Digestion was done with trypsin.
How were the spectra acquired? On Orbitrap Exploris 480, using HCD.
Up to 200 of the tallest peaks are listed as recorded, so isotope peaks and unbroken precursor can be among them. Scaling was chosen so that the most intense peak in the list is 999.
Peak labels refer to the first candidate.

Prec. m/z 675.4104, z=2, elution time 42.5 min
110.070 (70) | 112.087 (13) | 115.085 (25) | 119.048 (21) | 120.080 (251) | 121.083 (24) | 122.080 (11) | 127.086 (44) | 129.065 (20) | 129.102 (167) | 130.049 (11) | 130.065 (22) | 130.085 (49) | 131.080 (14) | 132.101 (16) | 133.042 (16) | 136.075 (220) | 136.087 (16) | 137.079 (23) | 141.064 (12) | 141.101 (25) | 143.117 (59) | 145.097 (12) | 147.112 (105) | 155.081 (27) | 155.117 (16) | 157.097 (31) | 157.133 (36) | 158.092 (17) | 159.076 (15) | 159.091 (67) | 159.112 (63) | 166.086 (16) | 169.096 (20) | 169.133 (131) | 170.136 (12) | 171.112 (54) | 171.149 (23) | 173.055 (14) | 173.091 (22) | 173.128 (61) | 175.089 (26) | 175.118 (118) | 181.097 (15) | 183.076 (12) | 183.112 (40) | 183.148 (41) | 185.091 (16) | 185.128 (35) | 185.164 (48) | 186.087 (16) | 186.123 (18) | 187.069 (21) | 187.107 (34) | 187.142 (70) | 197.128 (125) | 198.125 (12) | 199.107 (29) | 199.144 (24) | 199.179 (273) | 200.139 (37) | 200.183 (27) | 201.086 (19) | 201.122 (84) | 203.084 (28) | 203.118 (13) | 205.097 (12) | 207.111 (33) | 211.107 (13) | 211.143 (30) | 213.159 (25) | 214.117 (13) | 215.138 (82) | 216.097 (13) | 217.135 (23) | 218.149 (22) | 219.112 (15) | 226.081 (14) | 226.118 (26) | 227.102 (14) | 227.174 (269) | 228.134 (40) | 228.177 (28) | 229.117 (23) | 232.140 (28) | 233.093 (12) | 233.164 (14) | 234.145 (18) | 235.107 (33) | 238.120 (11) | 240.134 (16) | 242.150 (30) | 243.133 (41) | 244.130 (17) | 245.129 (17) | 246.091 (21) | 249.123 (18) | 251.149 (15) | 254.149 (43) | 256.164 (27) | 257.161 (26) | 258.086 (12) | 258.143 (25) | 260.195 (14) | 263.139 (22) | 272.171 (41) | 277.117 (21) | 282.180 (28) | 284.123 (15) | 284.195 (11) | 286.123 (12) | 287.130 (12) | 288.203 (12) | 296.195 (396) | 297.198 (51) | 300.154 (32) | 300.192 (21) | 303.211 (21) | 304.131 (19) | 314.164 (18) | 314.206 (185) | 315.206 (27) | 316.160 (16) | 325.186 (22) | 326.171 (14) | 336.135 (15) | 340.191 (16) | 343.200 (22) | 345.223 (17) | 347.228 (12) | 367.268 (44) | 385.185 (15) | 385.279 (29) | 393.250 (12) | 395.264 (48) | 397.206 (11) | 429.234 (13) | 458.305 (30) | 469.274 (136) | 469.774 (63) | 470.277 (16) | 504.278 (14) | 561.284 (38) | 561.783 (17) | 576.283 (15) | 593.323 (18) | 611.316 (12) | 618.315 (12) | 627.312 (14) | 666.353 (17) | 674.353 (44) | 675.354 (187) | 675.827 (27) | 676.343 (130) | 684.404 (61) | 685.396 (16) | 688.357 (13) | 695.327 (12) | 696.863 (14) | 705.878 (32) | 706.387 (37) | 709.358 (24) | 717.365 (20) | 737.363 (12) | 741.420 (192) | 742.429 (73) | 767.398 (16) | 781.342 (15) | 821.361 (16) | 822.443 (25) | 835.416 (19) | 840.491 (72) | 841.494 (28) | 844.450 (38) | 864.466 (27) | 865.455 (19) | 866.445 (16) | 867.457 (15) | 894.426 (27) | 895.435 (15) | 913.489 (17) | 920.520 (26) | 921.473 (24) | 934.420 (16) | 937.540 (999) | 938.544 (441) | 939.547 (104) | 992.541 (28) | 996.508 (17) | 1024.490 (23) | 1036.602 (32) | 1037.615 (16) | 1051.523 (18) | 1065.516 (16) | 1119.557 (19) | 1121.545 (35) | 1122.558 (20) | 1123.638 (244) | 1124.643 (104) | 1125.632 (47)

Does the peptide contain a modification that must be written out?
No, nothing to report.

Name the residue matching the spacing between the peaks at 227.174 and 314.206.
The observed gap, 87.032, agrees with the residue mass of serine (S), 87.032.

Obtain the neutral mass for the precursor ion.
It comes to 1348.806 Da, via (m/z − 1.00728) × 2.

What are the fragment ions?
{"175.118": "y1", "232.140": "y2", "345.223": "y3", "458.305": "y4", "684.404": "y6", "741.420": "y7", "840.491": "y8", "937.540": "y9", "469.274": "y9^2", "1036.602": "y10", "1123.638": "y11", "227.174": "b2", "314.206": "b3", "158.092": "y1-NH3", "920.520": "y9-NH3", "296.195": "b3-H2O", "395.264": "b4-H2O", "199.179": "a2", "127.086": "int GP-CO", "129.102": "int VG-CO", "143.117": "int IG-CO", "155.081": "int GP", "157.097": "int VG", "159.112": "int SV-CO", "169.096": "int SV-H2O", "169.133": "int VP-CO", "171.112": "int IG", "173.128": "int LS-CO", "183.112": "int LS-H2O", "187.107": "int SV", "197.128": "int VP", "199.107": "int PE-CO", "201.122": "int LS", "215.138": "int EL-CO", "227.102": "int PE", "243.133": "int EL", "254.149": "int PVG", "282.180": "int LSV-H2O", "284.123": "int GPE", "284.195": "int LIG", "300.192": "int LSV", "397.206": "int GPEL", "593.323": "int PVGPEL", "112.087": "imm R-NH3", "170.136": "int VP-CO M+1", "200.183": "a2 M+1", "228.177": "b2 M+1", "297.198": "b3-H2O M+1", "315.206": "b3 M+1", "469.774": "y9^2 M+1", "470.277": "y9^2 M+2", "742.429": "y7 M+1", "841.494": "y8 M+1", "938.544": "y9 M+1", "939.547": "y9 M+2", "1124.643": "y11 M+1"}

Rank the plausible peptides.
ILSVPVGPELIGR - 0.99